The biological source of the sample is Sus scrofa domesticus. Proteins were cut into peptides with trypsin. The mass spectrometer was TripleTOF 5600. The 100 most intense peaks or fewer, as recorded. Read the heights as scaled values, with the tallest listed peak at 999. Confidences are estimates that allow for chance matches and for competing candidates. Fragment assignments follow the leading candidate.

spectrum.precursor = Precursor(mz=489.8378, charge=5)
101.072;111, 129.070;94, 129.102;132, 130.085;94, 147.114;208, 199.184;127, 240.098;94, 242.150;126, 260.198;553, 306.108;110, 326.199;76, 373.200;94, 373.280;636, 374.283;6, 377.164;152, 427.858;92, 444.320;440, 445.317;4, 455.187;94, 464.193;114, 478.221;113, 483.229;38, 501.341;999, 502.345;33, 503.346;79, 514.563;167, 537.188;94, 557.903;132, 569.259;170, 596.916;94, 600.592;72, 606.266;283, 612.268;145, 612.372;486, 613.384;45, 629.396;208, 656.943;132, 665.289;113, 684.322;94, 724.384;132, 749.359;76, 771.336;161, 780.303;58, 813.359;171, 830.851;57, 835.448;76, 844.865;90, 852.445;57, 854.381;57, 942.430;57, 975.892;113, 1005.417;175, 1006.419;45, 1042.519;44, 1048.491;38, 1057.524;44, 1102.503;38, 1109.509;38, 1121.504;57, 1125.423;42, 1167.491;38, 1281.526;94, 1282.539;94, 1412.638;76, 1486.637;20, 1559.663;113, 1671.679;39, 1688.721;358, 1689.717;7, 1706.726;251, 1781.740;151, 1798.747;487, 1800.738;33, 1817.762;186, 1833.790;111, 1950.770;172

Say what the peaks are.
* 147.114 = y1
* 260.198 = y2
* 373.280 = y3
* 444.320 = y4
* 501.341 = y5
* 629.396 = y6
* 684.322 = y17³⁺
* 464.193 = b7²⁺
* 1412.638 = b11
* 1559.663 = b12
* 1688.721 = b13
* 844.865 = b13²⁺
* 606.266 = b14³⁺
* 129.102 = y1-H2O
* 130.085 = y1-NH3
* 612.372 = y6-NH3
* 240.098 = b2-H2O
* 377.164 = b3-H2O
* 537.188 = b4-H2O
* 665.289 = b5-H2O
* 455.187 = b7-H2O²⁺
* 1125.423 = b9-H2O
* 1281.526 = b10-H2O
* 1282.539 = b10-NH3
* 771.336 = b12-H2O²⁺
* 1671.679 = b13-NH3
* 1798.747 = b14-H2O
* 242.150 = GAL internal
* 101.072 = Imm-Q
* 374.283 = y3 isotope
* 502.345 = y5 isotope
* 1689.717 = b13 isotope

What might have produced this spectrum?
EQHC[Carbamidomethyl]KEDSERLM[Oxidation]EQQGALLK
Confidence in the match: 0.99

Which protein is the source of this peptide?
Outer dense fiber protein 2 (ODF2, A0A5G2QQD3), residues 271 to 290; it is shared, with other genes numbering 7.